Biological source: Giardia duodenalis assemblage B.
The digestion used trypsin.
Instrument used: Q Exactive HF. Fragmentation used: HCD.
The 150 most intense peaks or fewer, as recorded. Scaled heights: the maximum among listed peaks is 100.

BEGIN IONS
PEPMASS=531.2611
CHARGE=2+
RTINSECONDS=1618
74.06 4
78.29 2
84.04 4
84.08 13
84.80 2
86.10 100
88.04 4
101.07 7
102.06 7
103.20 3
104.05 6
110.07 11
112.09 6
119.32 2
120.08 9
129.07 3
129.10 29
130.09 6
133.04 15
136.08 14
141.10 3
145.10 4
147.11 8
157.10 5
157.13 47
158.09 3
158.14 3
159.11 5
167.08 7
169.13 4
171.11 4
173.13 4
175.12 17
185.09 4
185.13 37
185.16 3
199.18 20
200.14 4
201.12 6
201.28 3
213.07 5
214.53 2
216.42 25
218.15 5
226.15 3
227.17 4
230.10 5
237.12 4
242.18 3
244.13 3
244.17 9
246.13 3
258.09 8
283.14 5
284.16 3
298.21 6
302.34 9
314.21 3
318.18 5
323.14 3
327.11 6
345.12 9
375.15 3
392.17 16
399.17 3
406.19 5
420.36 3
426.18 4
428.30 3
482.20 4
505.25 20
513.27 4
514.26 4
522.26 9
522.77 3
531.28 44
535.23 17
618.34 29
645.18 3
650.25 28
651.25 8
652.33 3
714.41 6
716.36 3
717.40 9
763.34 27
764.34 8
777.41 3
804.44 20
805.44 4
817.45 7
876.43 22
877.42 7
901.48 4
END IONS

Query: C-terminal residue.
R, arginine.

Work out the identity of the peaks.
* 86.10 = imm(L/I)
* 112.09 = imm(R-NH3)
* 133.04 = a1
* 158.09 = y1-NH3
* 175.12 = y1
* 230.10 = a2
* 258.09 = b2
* 284.16 = int(PSV)
* 327.11 = b3-H2O
* 345.12 = b3
* 375.15 = y3-NH3
* 392.17 = y3
* 426.18 = b4-H2O
* 505.25 = y4
* 522.26 = p-H2O++
* 522.77 = p-H2O++ isotope
* 618.34 = y5
* 717.40 = y6
* 804.44 = y7

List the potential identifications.
C(cam)PSVLLGC(cam)R
Match confidence: 90%
Could also be: none
Probable second peptide in the scan: AIIIDEC(cam)AR [z=2] - b2 185.13, b3 298.21, y3 406.19, y4 535.23, y5 650.25, y6 763.34, y7 876.43